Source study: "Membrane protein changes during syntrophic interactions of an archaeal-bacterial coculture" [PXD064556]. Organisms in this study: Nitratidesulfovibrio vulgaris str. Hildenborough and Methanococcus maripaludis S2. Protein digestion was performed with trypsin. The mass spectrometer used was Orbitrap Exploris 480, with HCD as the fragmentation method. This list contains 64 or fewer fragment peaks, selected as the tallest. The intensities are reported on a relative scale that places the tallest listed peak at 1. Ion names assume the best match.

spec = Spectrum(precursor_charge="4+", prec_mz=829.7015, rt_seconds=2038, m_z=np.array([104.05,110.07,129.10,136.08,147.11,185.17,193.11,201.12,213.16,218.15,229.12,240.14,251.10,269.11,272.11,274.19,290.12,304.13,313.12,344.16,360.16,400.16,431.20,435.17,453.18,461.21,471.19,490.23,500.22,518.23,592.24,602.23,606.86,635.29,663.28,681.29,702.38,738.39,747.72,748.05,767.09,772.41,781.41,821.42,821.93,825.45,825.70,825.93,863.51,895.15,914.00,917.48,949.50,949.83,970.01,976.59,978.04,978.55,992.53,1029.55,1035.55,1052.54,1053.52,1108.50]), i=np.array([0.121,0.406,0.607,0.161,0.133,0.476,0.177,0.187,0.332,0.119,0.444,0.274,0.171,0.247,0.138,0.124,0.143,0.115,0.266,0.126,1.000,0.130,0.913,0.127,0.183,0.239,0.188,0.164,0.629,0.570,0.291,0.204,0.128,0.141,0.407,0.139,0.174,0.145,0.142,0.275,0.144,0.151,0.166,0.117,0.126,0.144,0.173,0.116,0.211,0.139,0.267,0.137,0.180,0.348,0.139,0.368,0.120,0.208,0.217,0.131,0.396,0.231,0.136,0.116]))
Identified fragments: 147.11 -> y1 | 218.15 -> y2 | 863.51 -> y7 | 976.59 -> y8 | 606.86 -> y10 2+ | 821.93 -> y13 2+ | 914.00 -> y15 2+ | 978.04 -> y16 2+ | 895.15 -> y23 3+ | 949.50 -> y24 3+ | 213.16 -> b2 | 1052.54 -> b18 2+ | 747.72 -> b19 3+ | 129.10 -> y1-H2O | 201.12 -> y2-NH3 | 772.41 -> b14-NH3 2+ | 185.17 -> a2 | 825.45 -> p-NH3 4+ | 110.07 -> imm. H | 136.08 -> imm. Y | 748.05 -> b19 3+ iso1 | 825.70 -> p-NH3 4+ iso1 | 949.83 -> y24 3+ iso1
Peptide: LVEKYAAQDTELKALWEDHVLFEKQLAK, probability 90%
Precursor error: +6.6 ppm
Protein: DUF465 domain-containing protein (DVU_1375, Q72CA8)
Measured neutral mass: 3314.777 Da
Order not fixed by the main ion series: L1-V2, E3-K4, A6-L12, A14-L15, W16-D18, F22-L26